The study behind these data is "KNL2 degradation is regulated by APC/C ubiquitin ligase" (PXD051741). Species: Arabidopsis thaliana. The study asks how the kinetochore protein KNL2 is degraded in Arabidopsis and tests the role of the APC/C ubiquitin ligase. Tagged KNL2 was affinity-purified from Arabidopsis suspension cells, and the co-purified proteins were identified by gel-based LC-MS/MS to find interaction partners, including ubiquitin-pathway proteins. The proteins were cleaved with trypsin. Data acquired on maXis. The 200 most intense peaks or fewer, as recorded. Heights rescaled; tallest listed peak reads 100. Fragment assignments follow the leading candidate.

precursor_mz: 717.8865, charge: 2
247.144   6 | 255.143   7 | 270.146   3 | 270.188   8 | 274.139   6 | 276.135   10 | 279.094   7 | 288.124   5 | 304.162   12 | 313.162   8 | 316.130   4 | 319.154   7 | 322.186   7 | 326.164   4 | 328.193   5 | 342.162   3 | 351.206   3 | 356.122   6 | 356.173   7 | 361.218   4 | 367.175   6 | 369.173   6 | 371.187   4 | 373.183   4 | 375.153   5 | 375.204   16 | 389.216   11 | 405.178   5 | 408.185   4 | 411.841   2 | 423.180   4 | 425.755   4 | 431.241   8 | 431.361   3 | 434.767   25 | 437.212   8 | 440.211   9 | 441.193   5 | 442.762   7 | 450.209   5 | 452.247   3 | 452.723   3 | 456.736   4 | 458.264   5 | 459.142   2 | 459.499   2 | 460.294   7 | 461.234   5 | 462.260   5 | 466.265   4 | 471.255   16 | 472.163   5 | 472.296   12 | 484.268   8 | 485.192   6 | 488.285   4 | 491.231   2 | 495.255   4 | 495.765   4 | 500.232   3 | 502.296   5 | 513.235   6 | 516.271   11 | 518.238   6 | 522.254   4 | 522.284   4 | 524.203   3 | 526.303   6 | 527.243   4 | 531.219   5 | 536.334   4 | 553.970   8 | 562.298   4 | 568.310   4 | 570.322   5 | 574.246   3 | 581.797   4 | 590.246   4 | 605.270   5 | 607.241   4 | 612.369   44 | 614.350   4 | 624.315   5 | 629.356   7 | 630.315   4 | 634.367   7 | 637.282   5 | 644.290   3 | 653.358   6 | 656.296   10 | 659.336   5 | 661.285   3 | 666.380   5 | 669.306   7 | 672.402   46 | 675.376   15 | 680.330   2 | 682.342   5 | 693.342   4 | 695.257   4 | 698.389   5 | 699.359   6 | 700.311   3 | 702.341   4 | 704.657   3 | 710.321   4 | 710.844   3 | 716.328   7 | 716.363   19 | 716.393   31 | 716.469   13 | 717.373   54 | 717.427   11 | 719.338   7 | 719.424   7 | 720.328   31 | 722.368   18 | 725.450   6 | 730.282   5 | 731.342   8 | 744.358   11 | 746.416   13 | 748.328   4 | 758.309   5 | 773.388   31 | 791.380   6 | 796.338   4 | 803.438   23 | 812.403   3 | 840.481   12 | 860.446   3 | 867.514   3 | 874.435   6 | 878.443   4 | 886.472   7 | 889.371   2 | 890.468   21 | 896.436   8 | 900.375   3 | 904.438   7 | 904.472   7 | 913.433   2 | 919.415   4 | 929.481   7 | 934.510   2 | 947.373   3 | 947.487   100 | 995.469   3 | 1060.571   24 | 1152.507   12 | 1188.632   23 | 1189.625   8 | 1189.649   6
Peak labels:
y6: 675.38
y7 +A: 746.42
y8 +G: 803.44
y9 +S: 890.47
y10 +G: 947.49
y11 +I: 1060.57
y13 +GA: 1188.63
b2 +VF: 247.14
b3 +G: 304.16
b4 +A: 375.20
b5 +I: 488.29
y10-H2O: 929.48
a5: 460.29
int(SSV): 274.14
int(FGA): 276.14
int(FGAI): 389.22
Possible identities:
  VFGAIGSGASSVVQR - almost certain
PTMs: none | Molecular formula: C62H103N19O20 | Monoisotopic mass: 1433.7627 Da | Mass error: -2.9 ppm | Cleavages seen: 8 of 14 | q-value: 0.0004 | Residues the ladder does not order: V1-F2, S10-R15